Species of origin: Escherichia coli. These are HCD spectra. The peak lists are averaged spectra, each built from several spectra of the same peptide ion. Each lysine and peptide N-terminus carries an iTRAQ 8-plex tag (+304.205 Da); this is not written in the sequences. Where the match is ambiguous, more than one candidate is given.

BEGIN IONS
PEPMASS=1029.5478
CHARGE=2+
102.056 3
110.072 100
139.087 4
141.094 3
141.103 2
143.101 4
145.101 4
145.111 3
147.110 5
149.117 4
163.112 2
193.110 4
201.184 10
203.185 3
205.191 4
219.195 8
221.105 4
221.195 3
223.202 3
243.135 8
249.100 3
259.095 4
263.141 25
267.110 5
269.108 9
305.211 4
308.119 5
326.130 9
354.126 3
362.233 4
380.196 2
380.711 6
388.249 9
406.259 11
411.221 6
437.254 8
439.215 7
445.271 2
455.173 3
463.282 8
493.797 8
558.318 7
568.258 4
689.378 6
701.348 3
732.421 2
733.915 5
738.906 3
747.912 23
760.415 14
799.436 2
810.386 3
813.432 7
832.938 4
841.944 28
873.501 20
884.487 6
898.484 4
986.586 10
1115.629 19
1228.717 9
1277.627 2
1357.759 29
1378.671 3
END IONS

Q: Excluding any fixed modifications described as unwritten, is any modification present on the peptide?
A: Negative.

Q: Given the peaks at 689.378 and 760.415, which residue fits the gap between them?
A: The match is alanine (A): gap 71.037, residue mass 71.037.

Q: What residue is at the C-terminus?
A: Phenylalanine, i.e. F.

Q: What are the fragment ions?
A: 263.141 is y2 +PF; 701.348 is y6; 406.259 is b1 +T; 463.282 is b2 +G; 689.378 is b4 +PE; 760.415 is b5 +A; 873.501 is b6 +I; 986.586 is b7 +L; 1115.629 is b8 +E; 1228.717 is b9 +L; 1357.759 is b10 +E; 747.912 is b11++ +H; 813.432 is b12++ +M; 841.944 is b13++ +G; 898.484 is b14++ +L; 445.271 is b2-H2O; 738.906 is b11-H2O++; 832.938 is b13-H2O++; 732.421 is a5; 243.135 is int LE; 249.100 is int EH-H2O; 267.110 is int EH; 269.108 is int HM; 326.130 is int HMG; 380.196 is int LEH; 411.221 is int PEAI; 439.215 is int HMGL; 455.173 is int EHMG; 102.056 is imm(E); 110.072 is imm(H); 305.211 is whole tag

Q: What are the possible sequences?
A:
1. TGPEAILELEHMGLPF 99%

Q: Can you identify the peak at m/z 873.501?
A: m/z 873.501 is assigned as b6, that is, the first 6 residues (TGPEAI), charge 1+.

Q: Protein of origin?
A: Succinate dehydrogenase flavoprotein subunit (sdhA, P0AC41), residues 91 to 106.

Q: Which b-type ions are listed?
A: b1, b2, b4, b5, b6, b7, b8, b9, b10, b11, b12, b13 and b14.

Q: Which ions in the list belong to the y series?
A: y2 and y6.